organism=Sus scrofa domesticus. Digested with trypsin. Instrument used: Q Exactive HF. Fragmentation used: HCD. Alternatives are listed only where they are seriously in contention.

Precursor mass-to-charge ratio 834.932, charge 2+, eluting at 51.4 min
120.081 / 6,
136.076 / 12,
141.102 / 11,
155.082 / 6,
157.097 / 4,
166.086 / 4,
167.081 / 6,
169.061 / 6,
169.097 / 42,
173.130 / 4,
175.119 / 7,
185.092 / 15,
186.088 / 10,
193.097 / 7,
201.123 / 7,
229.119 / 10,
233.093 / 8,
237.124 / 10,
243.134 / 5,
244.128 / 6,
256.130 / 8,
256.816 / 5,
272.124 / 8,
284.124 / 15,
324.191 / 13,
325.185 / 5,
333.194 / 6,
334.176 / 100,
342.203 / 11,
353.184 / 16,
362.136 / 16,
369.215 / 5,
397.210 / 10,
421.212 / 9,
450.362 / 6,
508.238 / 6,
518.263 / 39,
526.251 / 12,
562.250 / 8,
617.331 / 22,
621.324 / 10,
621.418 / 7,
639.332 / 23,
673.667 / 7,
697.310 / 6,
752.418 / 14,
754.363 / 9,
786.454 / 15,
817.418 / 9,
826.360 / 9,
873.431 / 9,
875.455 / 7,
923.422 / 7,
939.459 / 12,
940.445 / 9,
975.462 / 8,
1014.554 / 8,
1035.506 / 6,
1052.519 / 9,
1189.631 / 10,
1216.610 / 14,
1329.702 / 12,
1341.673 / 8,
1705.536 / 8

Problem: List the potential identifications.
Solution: NADPGELELIVPSPAF, probability 99%

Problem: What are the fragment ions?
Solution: immonium F at 120.081, y1 at 166.086, b2-NH3 at 169.061, b2 at 186.088, y2 at 237.124, int(SPA) at 256.130, int(ADP) at 284.124, y3 at 334.176, int(PSPA) at 353.184, int(PGEL) at 397.210, y4 at 421.212, y5 at 518.263, int(PGELE) at 526.251, y6 at 617.331, int(PGELEL) at 639.332, b7 at 697.310, b8 at 826.360, b10-NH3 at 1035.506, b10 at 1052.519